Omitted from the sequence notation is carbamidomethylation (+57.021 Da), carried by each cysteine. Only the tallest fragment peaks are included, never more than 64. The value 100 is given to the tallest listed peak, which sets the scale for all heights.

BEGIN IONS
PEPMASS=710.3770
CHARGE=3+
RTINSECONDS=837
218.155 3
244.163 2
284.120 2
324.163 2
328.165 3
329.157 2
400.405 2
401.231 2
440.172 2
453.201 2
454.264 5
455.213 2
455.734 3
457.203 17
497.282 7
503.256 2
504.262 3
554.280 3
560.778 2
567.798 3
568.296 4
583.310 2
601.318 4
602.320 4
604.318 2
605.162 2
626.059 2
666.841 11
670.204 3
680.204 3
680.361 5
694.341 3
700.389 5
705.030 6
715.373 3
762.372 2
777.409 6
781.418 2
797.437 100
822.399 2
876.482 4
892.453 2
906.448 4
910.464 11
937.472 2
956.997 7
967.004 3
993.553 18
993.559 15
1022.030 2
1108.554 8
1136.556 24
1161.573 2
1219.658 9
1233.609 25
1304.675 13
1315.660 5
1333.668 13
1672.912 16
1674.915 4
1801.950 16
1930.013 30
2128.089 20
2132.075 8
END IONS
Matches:
1. AQQEPVKEPEPVPVVEEPK: 0.99
Modifications: none | Chemical formula: C95H153N23O32 | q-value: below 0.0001 | Protein match: Translation initiation factor IF-2 (infB, B2UQQ3) | Residues: 160-178 | Order not shown by the fragments: A1-Q2, P5-K7, V15-E17, P18-K19
Marked peaks: y2+ at 244.163, b3+ at 328.165, b4-NH3+ at 440.172, internal-EPVK at 454.264, internal-VEEP at 455.213, b8++ at 455.734, b4+ at 457.203, y9++ at 497.282, b9++ at 504.262, internal-PVVEE at 554.280, y5-H2O+ at 583.310, y5+ at 601.318, b12++ at 666.841, internal-PVKEPE at 680.361, y6+ at 700.389, b13++ at 715.373, b7+ at 781.418, y7+ at 797.437, b8-H2O+ at 892.453, b8+ at 910.464, y17-NH3++ at 956.997, y9+ at 993.559, a10+ at 1108.554, b10+ at 1136.556, y11+ at 1219.658, b11+ at 1233.609, b12-NH3+ at 1315.660, y15+ at 1672.912, y16+ at 1801.950, y17+ at 1930.013

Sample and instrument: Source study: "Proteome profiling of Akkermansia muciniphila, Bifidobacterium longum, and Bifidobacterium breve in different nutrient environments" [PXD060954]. The sample was prepared from Akkermansia muciniphila ATCC BAA-835. Recorded for this sample: strain: ATCC BAA-835; treatment: monoculture; medium: BHI base medium; material: cell pellet; time: 24 h. The enzyme used for digestion was trypsin. Analysis was carried out on timsTOF Pro.